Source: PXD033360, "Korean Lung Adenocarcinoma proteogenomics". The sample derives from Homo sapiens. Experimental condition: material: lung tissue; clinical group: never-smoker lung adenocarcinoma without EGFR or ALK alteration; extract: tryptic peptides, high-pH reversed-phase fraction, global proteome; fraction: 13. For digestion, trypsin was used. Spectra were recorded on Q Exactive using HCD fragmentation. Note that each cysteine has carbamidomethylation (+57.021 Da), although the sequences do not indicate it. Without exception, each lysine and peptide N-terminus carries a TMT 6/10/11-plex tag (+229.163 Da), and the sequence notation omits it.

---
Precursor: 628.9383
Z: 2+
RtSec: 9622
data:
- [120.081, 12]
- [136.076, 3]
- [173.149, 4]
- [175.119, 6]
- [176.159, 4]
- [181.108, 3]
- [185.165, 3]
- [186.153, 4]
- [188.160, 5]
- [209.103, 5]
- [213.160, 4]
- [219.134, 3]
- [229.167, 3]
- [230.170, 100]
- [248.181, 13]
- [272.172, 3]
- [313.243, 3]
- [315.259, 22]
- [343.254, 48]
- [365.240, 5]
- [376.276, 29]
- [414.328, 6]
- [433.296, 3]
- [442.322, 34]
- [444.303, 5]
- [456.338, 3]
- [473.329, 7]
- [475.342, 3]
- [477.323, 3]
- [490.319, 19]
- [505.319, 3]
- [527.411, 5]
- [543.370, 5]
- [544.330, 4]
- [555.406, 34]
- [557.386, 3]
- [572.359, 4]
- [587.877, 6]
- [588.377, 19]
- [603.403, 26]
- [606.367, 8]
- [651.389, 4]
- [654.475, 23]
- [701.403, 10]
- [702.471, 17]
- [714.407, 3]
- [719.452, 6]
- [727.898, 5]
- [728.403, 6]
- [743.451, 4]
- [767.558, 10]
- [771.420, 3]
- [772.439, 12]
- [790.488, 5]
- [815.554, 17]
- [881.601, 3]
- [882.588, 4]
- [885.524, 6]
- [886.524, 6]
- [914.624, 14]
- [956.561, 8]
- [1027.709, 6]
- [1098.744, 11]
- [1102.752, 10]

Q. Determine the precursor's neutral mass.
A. 1255.862 Da, the result of (m/z minus 1.00728) times 2.

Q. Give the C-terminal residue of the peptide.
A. That is lysine (K).

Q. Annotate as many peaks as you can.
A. 185.165 (int(VL-CO)), 213.160 (int(VL)), 230.170 (cleaved tag), 315.259 (a1), 343.254 (b1), 376.276 (y1), 414.328 (a2), 442.322 (b2), 490.319 (y2), 527.411 (a3), 555.406 (b3), 603.403 (y3), 654.475 (b4), 702.471 (y4), 767.558 (b5), 815.554 (y5), 881.601 (b6), 914.624 (y6)

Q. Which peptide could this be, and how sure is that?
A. LVLVLNK (99%)